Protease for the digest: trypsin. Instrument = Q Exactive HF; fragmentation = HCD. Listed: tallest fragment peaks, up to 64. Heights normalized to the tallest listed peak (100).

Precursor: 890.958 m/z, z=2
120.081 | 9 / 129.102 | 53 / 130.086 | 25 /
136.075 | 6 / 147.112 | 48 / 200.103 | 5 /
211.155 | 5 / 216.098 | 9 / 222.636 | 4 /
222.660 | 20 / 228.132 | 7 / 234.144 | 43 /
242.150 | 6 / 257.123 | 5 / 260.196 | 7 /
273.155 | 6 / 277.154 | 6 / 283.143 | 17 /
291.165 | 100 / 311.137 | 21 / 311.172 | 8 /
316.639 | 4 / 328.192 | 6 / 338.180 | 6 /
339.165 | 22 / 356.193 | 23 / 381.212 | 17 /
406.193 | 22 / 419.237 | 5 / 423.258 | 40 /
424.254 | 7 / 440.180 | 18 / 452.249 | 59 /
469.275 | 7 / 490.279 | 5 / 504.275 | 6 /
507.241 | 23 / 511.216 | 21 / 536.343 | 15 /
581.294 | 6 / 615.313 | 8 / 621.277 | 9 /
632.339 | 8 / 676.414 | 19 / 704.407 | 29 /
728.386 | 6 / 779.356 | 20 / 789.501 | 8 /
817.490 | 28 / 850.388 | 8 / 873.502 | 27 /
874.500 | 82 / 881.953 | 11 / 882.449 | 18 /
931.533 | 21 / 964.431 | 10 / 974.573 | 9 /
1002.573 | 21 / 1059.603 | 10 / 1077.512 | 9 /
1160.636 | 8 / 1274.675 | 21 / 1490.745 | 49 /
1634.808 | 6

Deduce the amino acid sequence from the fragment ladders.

Precursor m/z 890.958 at 2+ works out to 1779.901 Da neutral mass.

Take water plus a proton (19.018) as the start and read the y series from the C-terminus:
y1 147.112: +128.094 = K
y2 234.144: +87.032 = S
y3 291.165: +57.021 = G
y4 406.193: +115.028 = D
y5 507.241: +101.048 = T
y6 621.277: +114.036 = N
y8 779.356: +158.079 = possibly A + S, or G + T
y9 850.388: +71.032 = A
y10 964.431: +114.043 = N
y11 1077.512: +113.081 = L/I
Subtract the last y ion from the whole peptide (MH+): 703.40 = residues not identified by this step

b ions in order from the N-terminus, measured from a proton (1.007):
b? 419.237: +418.230 = residues not identified by this step
b? 490.279: +71.042 = A
b? 704.407: +214.128 = possibly L/I + T
b? 817.490: +113.083 = L/I
b? 931.533: +114.043 = N
b? 1002.573: +71.040 = A
b? 1059.603: +57.030 = G
b? 1160.636: +101.033 = T
b? 1274.675: +114.039 = N
b? 1490.745: +216.070 = possibly D + T, or E + S
b? 1634.808: +144.063 = possibly G + S
The last b ion falls 128.09 short of MH+ minus water, which corresponds to K

Sequence with mass gaps: (418.230 Da)A(214.128 Da)LNAGTNTDGSK. Leu and Ile weigh the same, so both are written L.

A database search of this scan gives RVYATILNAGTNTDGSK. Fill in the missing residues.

418.230 = RVY (calculated 418.233)
214.128 = TI (calculated 214.132)
The peptide's calculated mass is 1779.912 Da.

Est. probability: 0.99
Labelled peaks: 129.102 is y1-18; 130.086 is y1-17; 136.075 is imm Y; 147.112 is y1; 216.098 is int(TN); 228.132 is int(LN); 234.144 is y2; 273.155 is y3-18; 291.165 is y3; 356.193 is int(LNAG); 406.193 is y4; 419.237 is b3; 490.279 is b4; 507.241 is y5; 621.277 is y6; 676.414 is a6; 704.407 is b6; 779.356 is y8; 789.501 is a7; 817.490 is b7; 850.388 is y9; 881.953 is precursor-18^2; 882.449 is precursor-17^2; 931.533 is b8; 964.431 is y10; 974.573 is a9; 1002.573 is b9; 1059.603 is b10; 1077.512 is y11; 1160.636 is b11; 1274.675 is b12; 1490.745 is b14; 1634.808 is b16